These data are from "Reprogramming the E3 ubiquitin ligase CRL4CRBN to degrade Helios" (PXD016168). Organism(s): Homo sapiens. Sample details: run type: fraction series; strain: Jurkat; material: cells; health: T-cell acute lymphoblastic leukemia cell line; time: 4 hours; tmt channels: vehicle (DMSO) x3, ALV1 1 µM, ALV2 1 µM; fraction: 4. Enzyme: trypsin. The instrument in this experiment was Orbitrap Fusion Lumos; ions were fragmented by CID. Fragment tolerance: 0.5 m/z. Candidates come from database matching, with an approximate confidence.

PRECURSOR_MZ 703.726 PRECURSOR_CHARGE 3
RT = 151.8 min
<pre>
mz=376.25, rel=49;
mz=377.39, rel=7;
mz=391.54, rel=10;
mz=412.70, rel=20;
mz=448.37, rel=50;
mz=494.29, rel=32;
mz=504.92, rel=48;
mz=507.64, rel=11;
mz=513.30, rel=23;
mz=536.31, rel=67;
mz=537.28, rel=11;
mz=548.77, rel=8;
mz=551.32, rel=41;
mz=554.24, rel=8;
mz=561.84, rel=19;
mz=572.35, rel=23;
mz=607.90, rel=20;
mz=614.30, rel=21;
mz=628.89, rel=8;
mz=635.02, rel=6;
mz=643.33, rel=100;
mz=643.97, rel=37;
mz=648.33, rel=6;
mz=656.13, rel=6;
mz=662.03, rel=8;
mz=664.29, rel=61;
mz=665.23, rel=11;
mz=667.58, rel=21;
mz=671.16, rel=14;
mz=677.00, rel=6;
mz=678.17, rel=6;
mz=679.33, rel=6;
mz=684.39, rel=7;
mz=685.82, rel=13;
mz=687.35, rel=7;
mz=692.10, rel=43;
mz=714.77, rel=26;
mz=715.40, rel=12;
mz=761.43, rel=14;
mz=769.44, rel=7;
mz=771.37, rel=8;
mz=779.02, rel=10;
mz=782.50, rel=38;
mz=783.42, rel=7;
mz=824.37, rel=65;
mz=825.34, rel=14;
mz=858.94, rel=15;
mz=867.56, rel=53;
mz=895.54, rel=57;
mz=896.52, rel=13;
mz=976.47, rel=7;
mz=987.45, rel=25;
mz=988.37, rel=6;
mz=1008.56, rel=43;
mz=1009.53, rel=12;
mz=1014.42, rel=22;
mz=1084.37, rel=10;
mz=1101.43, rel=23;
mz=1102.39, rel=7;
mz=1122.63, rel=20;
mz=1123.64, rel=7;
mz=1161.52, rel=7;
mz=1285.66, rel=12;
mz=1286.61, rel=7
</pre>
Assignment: [TMT6plex]-QITPLLLNYC[Carbamidomethyl]QC[Carbamidomethyl]K[TMT6plex] (99%)
Chemical formula: C88[13C]8H159N21[15N]2O25S2 | Bond coverage: 9 of 12 | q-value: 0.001 | Species: Homo sapiens | Measured neutral mass: 2108.156 Da | Specificity: one end was not made by the enzyme | Order not fixed by the main ion series: Q1-T3, P4-L5
Peak labels: 376.25 y1 | 377.39 y1 isotope | 412.70 y4 2+ | 448.37 b6 2+ | 494.29 y5 2+ | 504.92 b7 2+ | 536.31 y2 | 537.28 y2 isotope | 551.32 y6 2+ | 554.24 b3-H2O | 561.84 b8 2+ | 572.35 b3 | 607.90 y7 2+ | 643.33 b9 2+ | 664.29 y3 | 665.23 y3 isotope | 769.44 y10 2+ | 782.50 b5 | 783.42 b5 isotope | 824.37 y4 | 825.34 y4 isotope | 867.56 b12 2+ | 895.54 b6 | 896.52 b6 isotope | 987.45 y5 | 988.37 y5 isotope | 1008.56 b7 | 1009.53 b7 isotope | 1101.43 y6 | 1102.39 y6 isotope | 1122.63 b8 | 1123.64 b8 isotope | 1285.66 b9 | 1286.61 b9 isotope